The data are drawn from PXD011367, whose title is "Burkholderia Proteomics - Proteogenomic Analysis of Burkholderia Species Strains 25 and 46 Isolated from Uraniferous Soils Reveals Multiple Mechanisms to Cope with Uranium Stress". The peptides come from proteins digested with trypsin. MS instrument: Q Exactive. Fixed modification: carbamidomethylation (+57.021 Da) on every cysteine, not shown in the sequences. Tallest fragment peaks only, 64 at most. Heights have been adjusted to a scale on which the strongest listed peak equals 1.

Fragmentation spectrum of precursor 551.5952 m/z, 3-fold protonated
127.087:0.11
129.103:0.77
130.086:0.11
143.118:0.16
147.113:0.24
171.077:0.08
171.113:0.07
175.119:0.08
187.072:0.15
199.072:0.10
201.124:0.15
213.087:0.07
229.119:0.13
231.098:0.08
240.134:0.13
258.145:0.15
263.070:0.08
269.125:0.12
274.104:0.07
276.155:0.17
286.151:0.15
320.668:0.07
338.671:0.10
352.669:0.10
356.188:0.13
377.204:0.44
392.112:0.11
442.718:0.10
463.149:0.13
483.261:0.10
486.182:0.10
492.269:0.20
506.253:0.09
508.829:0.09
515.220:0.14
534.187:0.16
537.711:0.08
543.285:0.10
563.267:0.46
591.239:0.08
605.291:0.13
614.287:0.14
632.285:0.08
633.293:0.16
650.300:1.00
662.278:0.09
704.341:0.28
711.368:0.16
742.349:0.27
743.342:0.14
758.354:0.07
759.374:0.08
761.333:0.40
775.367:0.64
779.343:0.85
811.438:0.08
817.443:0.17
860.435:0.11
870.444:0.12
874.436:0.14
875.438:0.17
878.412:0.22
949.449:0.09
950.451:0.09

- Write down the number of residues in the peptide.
  Its length is 15 residues.

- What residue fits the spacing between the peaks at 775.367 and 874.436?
  The distance between the peaks is 99.069, which fits the residue mass of valine (V), 99.068.

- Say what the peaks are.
  y1 +K = 147.113, y2 +E = 276.155, y3 +T = 377.204, y5 +GE = 563.267, y6 +S = 650.300, y7 +E = 779.343, y8 +V = 878.412, y9 +A = 949.449, b5 = 633.293, b6++ +A = 352.669, b7 +A = 775.367, b8 +V = 874.436, y1-H2O = 129.103, y1-NH3 = 130.086, y2-H2O = 258.145, y6-H2O = 632.285, y7-H2O = 761.333, b7-CH4SO = 711.368, internal AV-CO = 143.118, internal AV = 171.113, internal GE = 187.072, internal VE-CO = 201.124, internal ET-H2O = 213.087, internal VE = 229.119, internal ET = 231.098, internal DM(ox) = 263.070, internal ESG = 274.104, internal DM(ox)E = 392.112, internal DM(ox)EA = 463.149, y9 13C = 950.451

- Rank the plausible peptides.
  LKDM(ox)EAAVESGETEK
Estimated confidence: secure

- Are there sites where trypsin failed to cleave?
  Missed after K2; count 1.

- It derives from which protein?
  Small ribosomal subunit protein uS2 (rpsB, A0A0A5M4J9, Burkholderia cepacia), residues 113 to 127.